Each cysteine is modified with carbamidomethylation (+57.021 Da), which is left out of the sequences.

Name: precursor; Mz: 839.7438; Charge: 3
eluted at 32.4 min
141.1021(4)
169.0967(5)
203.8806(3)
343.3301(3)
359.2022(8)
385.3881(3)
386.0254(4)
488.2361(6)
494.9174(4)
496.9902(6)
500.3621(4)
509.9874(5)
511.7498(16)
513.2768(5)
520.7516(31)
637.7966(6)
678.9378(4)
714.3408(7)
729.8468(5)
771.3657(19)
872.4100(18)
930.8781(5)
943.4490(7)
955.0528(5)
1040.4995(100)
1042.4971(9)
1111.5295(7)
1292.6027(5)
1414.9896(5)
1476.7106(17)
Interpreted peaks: 359.2022 y3 +PSR | 714.3408 y6 +PEE | 771.3657 y7 +G | 872.4100 y8 +T | 943.4490 y9 +A | 1040.4995 y10 +P | 520.7516 y10++ | 1111.5295 y11 +A | 511.7498 y10-H2O++ | 141.1021 internal AP-CO | 169.0967 internal AP
Peptide call: (+42.01)-GASETTTKGTSTELAPATGPEEPSR, probability 90%
Formula: C103H169N29O44
Precursor mass error: +8.6 ppm
Source protein: Prickle planar cell polarity protein 3 (PRICKLE3, O43900)
Position in protein: 403-427
Order not shown by the fragments: G1-L14, P20-E22, P23-R25

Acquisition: Sample from Homo sapiens. Cleavage enzyme: trypsin. Frag. method: HCD.